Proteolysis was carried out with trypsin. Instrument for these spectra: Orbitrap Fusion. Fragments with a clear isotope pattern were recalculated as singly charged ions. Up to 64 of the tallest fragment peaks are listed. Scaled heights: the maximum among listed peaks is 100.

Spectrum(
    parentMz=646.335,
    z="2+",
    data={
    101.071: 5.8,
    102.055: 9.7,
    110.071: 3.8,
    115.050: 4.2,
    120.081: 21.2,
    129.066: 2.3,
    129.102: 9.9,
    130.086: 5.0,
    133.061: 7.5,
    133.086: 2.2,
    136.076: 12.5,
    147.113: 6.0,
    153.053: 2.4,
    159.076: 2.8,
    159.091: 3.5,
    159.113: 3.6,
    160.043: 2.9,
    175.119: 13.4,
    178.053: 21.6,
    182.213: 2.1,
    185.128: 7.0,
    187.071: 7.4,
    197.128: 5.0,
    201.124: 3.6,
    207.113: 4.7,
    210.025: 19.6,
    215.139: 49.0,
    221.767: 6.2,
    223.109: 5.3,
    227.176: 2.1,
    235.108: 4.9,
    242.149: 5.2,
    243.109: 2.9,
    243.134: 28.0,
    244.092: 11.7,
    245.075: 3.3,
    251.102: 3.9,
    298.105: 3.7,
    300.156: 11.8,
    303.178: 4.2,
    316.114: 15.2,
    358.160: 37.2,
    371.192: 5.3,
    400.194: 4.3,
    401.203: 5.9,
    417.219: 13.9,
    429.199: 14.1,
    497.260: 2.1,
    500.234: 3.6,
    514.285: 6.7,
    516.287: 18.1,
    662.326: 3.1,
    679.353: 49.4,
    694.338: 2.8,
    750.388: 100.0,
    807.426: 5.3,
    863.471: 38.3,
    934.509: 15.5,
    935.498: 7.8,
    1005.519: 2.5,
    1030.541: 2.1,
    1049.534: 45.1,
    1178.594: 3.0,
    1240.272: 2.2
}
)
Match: LEDALAYVNQR
Est. probability: 99%
Elemental formula: C56H90N16O19
Intensity explained: 73%
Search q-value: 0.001
Neutral mass: 1290.655 Da
Stretches of unproven order: L1-E2
Peak labels:
  175.119 y1 +R
  303.178 y2 +Q
  417.219 y3 +N
  516.287 y4 +V
  679.353 y5 +Y
  750.388 y6 +A
  863.471 y7 +L
  934.509 y8 +A
  1049.534 y9 +D
  243.134 b2 +LE
  358.160 b3 +D
  429.199 b4 +A
  400.194 y3-17
  662.326 y5-17
  215.139 a2
  401.203 a4
  159.076 DA-28 internal
  185.128 AL internal
  187.071 DA internal
  207.113 AY-28 internal
  235.108 AY internal
  243.109 NQ internal
  245.075 ED internal
  298.105 EDA-18 internal
  300.156 DAL internal
  316.114 EDA internal
  371.192 DALA internal
  101.071 imm. Q
  102.055 imm. E
  136.076 imm. Y